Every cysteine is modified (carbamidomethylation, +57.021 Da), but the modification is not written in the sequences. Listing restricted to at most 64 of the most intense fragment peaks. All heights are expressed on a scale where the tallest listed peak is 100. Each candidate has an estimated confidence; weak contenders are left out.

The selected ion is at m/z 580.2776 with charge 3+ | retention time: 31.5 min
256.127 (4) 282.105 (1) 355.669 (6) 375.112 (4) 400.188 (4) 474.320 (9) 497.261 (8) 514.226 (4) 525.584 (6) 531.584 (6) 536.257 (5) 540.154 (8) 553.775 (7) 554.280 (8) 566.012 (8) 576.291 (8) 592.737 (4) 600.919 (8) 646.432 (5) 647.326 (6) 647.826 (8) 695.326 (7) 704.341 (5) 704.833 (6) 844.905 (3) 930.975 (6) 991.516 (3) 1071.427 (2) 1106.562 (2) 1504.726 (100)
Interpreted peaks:
* 991.52 = y10
* 553.78 = y11²⁺ +N[+0.9840]
* 704.34 = y14²⁺ +DSV
* 1504.73 = y15 +P
* 695.33 = y14-H2O²⁺
* 375.11 = internal N[+0.9840]GSD
* 554.28 = y11²⁺ isotope
Proposed peptide: FSPDSVN[+0.9840]GSDSTAGLKR
P(correct): 0.60
Other candidates: something else, probability 0.40
Precursor neutral mass: 1737.811 Da

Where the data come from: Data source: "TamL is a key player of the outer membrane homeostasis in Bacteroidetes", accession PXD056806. Organism of origin: Flavobacterium johnsoniae. Recorded for this sample: medium: CYE medium. The protease used was trypsin. Analysis was carried out on timsTOF Pro.